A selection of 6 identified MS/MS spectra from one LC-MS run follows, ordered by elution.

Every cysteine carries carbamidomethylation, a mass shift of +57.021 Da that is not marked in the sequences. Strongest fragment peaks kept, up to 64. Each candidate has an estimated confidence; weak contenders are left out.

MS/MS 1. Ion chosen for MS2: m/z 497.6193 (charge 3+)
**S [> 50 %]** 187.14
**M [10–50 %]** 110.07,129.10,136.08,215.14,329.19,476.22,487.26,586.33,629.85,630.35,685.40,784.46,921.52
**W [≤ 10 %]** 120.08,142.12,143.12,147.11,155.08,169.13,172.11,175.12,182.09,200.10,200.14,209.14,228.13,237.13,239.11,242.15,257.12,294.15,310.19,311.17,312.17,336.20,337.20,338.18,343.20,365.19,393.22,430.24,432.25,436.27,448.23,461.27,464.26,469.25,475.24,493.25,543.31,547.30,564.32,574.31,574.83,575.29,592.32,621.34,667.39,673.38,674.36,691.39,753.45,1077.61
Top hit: TLQAGVHVVVGTPGR
Match confidence: 99%
Bond coverage: 11 of 14
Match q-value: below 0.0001
Protein: RNA helicase (PTTT1_LOCUS44432, A0A8J9X627)
Residues: 66-80
Protein's organism: Phaeodactylum tricornutum
Peak annotations: imm. H (110.07), internal PG (155.08), internal QA-28 (172.11), y1 (175.12), a2 (187.14), internal QA (200.10), internal VH-28 (209.14), b2 (215.14), internal AGV (228.13), internal VH (237.13), internal LQ (242.15), internal QAG (257.12), internal GVH (294.15), y3-17 (312.17), y3 (329.19), internal VHV (336.20), b3 (343.20), internal AGVH (365.19), internal GVHV (393.22), y4 (430.24), y9^2+ (461.27), y5-18 (469.25), y5 (487.26), y12^2+ (574.83), y6 (586.33), y13-18^2+ (629.85), y7-18 (667.39), y7 (685.40), y8 (784.46), y9 (921.52), y11 (1077.61)

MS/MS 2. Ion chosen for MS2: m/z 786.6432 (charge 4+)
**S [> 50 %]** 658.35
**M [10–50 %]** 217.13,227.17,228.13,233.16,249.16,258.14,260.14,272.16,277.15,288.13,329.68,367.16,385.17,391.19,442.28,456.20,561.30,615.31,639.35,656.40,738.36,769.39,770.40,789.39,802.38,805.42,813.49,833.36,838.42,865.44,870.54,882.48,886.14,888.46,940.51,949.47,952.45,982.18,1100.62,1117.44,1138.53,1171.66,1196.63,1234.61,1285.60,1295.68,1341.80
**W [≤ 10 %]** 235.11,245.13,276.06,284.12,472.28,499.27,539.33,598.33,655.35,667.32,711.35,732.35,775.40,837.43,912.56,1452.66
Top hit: CDVDIRKDLYANIVLSGGTTM(+15.99)FPGISER
Match confidence: 90%
Bond coverage: 8 of 27
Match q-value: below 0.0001
Peak annotations: internal LSG (258.14), b2 (276.06), y6^2+ (329.68), y3 (391.19), y5 (561.30), y6 (658.35), b12^2+ (732.35), y7 (805.42), b14^2+ (838.42), y8-64 (888.46), y8 (952.45)

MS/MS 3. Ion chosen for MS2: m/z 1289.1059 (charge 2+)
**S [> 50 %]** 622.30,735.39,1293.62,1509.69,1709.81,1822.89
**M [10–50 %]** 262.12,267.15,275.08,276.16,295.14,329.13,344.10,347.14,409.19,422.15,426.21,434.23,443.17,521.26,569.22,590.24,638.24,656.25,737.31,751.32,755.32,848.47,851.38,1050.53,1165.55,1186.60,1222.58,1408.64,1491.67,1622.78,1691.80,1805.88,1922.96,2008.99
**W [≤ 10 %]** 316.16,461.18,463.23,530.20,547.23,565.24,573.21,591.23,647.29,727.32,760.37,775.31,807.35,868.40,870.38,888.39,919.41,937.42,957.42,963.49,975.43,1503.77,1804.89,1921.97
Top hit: FFNCSVLSITDAGDSDILTSGTKE
Match confidence: 99%
Bond coverage: 20 of 23
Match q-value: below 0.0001
Protein: Ribosomal protein eL8/eL30/eS12/Gadd45 domain-containing protein (PTTT1_LOCUS45542, A0A8J9X7X1)
Residues: 81-104
Protein's organism: Phaeodactylum tricornutum
Peak annotations: internal FN (262.12), a2 (267.15), internal NC (275.08), y2 (276.16), b2 (295.14), internal CSV-18 (329.13), internal CSV (347.14), b3 (409.19), internal FNC (422.15), y4 (434.23), internal NCSV (461.18), y5 (521.26), b4 (569.22), y6 (622.30), b5-18 (638.24), b5 (656.25), a6 (727.32), y7 (735.39), b6-18 (737.31), b6 (755.32), y8 (848.47), b7 (868.40), b8-18 (937.42), y9 (963.49), y10 (1050.53), y11 (1165.55), y12 (1222.58), y13 (1293.62), y14 (1408.64), y15-18 (1491.67), y15 (1509.69), y16 (1622.78), y17-18 (1691.80), y17 (1709.81), y18-18 (1804.89), y18-18 M+1 (1805.88), y18 (1822.89), y19 (1921.97), y19 M+1 (1922.96), y20 (2008.99)

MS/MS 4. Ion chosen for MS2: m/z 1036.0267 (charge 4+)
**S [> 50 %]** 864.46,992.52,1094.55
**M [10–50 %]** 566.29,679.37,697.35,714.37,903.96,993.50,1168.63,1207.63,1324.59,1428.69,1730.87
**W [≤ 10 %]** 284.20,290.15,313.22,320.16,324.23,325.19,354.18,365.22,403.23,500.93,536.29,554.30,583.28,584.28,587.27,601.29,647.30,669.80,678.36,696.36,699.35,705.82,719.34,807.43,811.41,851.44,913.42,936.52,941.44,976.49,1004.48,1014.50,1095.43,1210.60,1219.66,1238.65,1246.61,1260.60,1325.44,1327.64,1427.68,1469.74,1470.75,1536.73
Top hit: NGSITQLPILTM(+15.99)PNDDITHPIPDLTGYITEGQIYLDR
Match confidence: 90%
Bond coverage: 12 of 36
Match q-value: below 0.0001
Protein: Vacuolar proton pump subunit B (PHATRDRAFT_24978, B7FQQ8)
Residues: 330-366
Protein's organism: Phaeodactylum tricornutum
Peak annotations: y2 (290.15), internal LPI (324.23), b4-18 (354.18), y3 (403.23), y4 (566.29), b6-18 (583.28), b6-17 (584.28), b6 (601.29), y5 (679.37), b7-18 (696.36), b7-17 (697.35), b7 (714.37), y6 (807.43), y7 (864.46), y8-17 (976.49), y8 (993.50), y9 (1094.55), y10 (1207.63), y25^2+ (1428.69)

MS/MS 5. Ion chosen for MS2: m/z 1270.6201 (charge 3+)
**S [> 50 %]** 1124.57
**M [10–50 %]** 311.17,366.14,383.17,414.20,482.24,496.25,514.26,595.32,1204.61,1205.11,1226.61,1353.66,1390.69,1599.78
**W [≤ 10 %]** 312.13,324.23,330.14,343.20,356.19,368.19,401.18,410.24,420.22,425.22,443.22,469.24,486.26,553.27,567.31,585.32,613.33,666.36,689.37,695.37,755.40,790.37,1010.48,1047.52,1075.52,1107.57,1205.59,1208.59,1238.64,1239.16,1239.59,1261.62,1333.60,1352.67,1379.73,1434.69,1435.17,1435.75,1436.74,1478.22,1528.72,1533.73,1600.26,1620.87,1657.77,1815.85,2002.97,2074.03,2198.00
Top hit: GGGALSAVAATSSPILFLGSGEHFDDLDPFNAQSFVSK
Match confidence: 90%
Bond coverage: 11 of 37
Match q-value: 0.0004
Protein: signal-recognition-particle GTPase (PHATR_13417, B5Y444)
Residues: 269-306
Protein's organism: Phaeodactylum tricornutum
Peak annotations: internal ALSA (343.20), b5 (356.19), internal NAQS (401.18), b6-18 (425.22), b6 (443.22), a7 (486.26), b7-18 (496.25), b7 (514.26), y5 (567.31), b8-18 (595.32), b8 (613.33), b9-18 (666.36), y6 (695.37), b10 (755.40), y9-17 (1010.48), y10 (1124.57), y11 (1239.59), y12 (1352.67), y25^2+ (1390.69)

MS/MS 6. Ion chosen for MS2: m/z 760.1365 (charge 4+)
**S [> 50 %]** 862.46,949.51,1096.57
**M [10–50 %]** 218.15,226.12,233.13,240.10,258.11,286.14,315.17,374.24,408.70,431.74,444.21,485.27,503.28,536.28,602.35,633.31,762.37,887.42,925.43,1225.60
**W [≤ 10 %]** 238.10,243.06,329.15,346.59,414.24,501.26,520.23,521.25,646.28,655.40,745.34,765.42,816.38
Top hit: SVQEMAVAALAATAVAAEQEFSPYVEGVAK
Match confidence: 90%
Bond coverage: 14 of 29
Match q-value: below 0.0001
Protein: Importin subunit beta-1/Transportin-1-like TPR repeats domain-containing protein (PTTT1_LOCUS33921, A0A8J9SD51)
Residues: 205-234
Protein's organism: Phaeodactylum tricornutum
Peak annotations: y2 (218.15), internal QE-18 (240.10), internal QE (258.11), internal VEG (286.14), b3 (315.17), internal AEQ (329.15), y4 (374.24), y8^2+ (431.74), b4 (444.21), y5-18 (485.27), y5 (503.28), y6 (602.35), b6 (646.28), y7 (765.42), b8 (816.38), y8 (862.46), b9 (887.42), y9 (949.51), y10 (1096.57), y11 (1225.60)

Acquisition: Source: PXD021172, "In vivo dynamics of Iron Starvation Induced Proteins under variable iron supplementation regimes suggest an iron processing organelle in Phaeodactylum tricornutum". Source species: Phaeodactylum tricornutum. Recorded for this sample: material: cells. Cleaved with trypsin. Acquisition instrument: Q Exactive Plus.